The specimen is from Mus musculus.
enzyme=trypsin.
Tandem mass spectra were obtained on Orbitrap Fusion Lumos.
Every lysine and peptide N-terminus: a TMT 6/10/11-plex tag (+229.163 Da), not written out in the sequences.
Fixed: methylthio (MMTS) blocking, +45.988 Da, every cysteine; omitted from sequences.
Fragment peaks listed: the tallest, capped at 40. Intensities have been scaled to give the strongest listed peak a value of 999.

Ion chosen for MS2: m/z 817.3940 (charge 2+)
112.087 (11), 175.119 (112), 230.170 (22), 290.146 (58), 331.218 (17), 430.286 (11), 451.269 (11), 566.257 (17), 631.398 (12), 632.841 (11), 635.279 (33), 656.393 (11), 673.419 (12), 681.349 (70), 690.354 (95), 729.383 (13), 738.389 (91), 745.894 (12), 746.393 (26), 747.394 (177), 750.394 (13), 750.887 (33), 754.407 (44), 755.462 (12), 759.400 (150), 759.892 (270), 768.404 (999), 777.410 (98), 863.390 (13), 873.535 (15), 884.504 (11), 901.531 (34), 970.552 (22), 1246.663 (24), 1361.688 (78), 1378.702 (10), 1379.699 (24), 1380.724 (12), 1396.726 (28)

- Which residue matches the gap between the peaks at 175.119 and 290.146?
  The spacing of 115.027 matches aspartate (D), whose residue mass is 115.027.

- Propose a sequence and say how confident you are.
  TVSRVES[Phospho]FEDR (0.99)

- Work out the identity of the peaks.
  * 175.12 = y_1
* 290.15 = y_2
* 566.26 = y_4
* 331.22 = b_1
* 430.29 = b_2
* 673.42 = b_4
* 901.53 = b_6
* 451.27 = b_6^2
* 635.28 = y_5-H3PO4
* 863.39 = y_7-H3PO4
* 656.39 = b_4-NH3
* 755.46 = b_5-NH3
* 884.50 = b_6-NH3
* 970.55 = b_7-H3PO4
* 1246.66 = b_9-H3PO4
* 1361.69 = b_10-H3PO4
* 681.35 = b_10-H3PO4^2
* 873.54 = a_6
* 768.40 = prec-H3PO4^2
* 112.09 = R-NH3 immonium
* 230.17 = whole tag

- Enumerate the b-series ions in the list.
  b1, b2, b4 and b6.